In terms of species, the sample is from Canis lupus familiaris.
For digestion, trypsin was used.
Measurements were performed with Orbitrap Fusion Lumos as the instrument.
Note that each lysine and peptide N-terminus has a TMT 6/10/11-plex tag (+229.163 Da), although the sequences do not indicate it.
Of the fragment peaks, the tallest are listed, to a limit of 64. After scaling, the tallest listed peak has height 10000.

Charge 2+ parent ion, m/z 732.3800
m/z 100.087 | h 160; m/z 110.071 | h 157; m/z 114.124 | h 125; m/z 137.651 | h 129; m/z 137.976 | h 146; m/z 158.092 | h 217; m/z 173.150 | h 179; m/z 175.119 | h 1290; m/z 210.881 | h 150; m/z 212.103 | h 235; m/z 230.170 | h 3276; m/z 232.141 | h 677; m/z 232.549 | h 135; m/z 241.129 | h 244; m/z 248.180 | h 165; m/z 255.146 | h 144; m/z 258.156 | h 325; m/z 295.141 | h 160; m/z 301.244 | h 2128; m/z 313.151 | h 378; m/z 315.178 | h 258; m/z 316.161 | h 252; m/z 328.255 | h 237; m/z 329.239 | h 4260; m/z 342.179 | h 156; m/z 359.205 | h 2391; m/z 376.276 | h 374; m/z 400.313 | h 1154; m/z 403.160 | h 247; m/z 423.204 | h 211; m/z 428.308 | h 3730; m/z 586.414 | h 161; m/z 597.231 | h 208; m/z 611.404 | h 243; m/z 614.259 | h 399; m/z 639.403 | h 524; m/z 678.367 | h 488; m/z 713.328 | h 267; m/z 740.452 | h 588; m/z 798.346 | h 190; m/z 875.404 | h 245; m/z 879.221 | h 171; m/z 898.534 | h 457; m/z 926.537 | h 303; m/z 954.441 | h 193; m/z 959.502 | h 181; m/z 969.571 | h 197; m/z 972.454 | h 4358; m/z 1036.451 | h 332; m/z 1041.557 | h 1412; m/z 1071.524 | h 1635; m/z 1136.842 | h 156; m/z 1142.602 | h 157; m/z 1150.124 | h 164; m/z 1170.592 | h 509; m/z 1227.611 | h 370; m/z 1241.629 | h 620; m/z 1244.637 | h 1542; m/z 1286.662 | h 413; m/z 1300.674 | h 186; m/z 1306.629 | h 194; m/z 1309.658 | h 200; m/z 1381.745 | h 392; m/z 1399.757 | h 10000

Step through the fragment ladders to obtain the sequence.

For the precursor at m/z 732.3800 in charge state 2+, the neutral mass is 1462.745 Da.

y ions read from the C-terminal end; the starting point is water plus a proton (19.018):
y1 175.119: +156.101 = R
y3 423.204: +248.085 = a mass that would fit M(+15.99) + T
y ion 1036.451: +613.247 = unidentified residues
Mass difference, last y ion to MH+: 427.30 = perhaps V + V, after taking off the terminal +229.16

b series, read from the N-terminus, starting from a proton (1.007):
b1 329.239: +328.232 = V with the terminal +229.16
b2 428.308: +99.069 = V
b4 639.403: +211.095 = a mass that would fit N + P
b5 740.452: +101.049 = T
b6 926.537: +186.085 = W
b7 1041.557: +115.020 = D
b8 1142.602: +101.045 = T
Step from the last b ion to MH+ less water: 303.14 = a mass that would fit M(+15.99) + R

The complement of y 175.119 lies 147.04 from b 1142.602: M(+15.99)

The steps fix VV<211.095>TWDTM(ox)R, where a mass stands for residues that they leave open.

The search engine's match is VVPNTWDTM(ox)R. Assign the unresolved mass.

211.095 Da is PN, whose residues add up to 211.096.
Total: 1462.744 Da calculated, 1462.745 Da from the precursor.

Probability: 99%
Fragment assignments:
- y1, 175.119
- y3, 423.204
- y8, 1036.451
- b1, 329.239
- b2, 428.308
- b4, 639.403
- b5, 740.452
- b6, 926.537
- b7, 1041.557
- b8, 1142.602
- y1-NH3, 158.092
- y2-CH4SO, 258.156
- y3-CH4SO, 359.205
- y7-CH4SO, 875.404
- y8-CH4SO, 972.454
- y9-CH4SO, 1071.524
- a1, 301.244
- a2, 400.313
- a6, 898.534
- int PNT-H2O, 295.141
- int PNT, 313.151
- int TWD, 403.160
- int PNTWD, 614.259
- whole tag, 230.170